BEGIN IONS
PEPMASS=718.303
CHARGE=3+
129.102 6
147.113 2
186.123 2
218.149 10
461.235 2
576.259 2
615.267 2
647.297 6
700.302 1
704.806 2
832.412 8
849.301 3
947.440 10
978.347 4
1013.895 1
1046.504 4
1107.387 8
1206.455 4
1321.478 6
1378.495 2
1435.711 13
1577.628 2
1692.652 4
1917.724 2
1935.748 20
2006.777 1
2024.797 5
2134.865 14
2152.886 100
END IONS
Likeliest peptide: KGTGDC(cam)S(fo)DEEVDGKADGADAK [45%]; else KGT(fo)GDC(cam)SDEEVDGKADGADAK [40%]
From protein: Myosin-9 (Myh9, Q8VDD5) | Location: 1937-1957 | Species: Mus musculus | Measured neutral mass: 2151.887 Da
Fragment annotation (first sequence): 129.10 y1-H2O, 147.11 y1, 186.12 b2, 218.15 y2, 461.24 y5, 576.26 y6, 647.30 y7, 832.41 y9, 849.30 b8, 947.44 y10, 978.35 b9, 1046.50 y11, 1107.39 b10, 1206.46 b11, 1321.48 b12, 1378.50 b13, 1577.63 b15, 1692.65 b16, 1917.72 b19-H2O, 1935.75 b19, 2006.78 b20, 2024.80 y20, 2152.89 precursor

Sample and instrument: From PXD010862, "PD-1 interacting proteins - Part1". Sample from Mus musculus. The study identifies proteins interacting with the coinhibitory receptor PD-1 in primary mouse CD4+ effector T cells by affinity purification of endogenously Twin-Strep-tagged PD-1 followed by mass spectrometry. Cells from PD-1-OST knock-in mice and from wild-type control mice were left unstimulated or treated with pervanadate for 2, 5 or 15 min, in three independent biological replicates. The sample: material: CD4+ effector T cells; extract: Strep-Tactin affinity purification of PD-1 complexes. Protease for the digest: trypsin. Spectra from Orbitrap Fusion Lumos. Peaks come from MaxQuant's processed lists, in which most multiply charged fragments are given as 1+.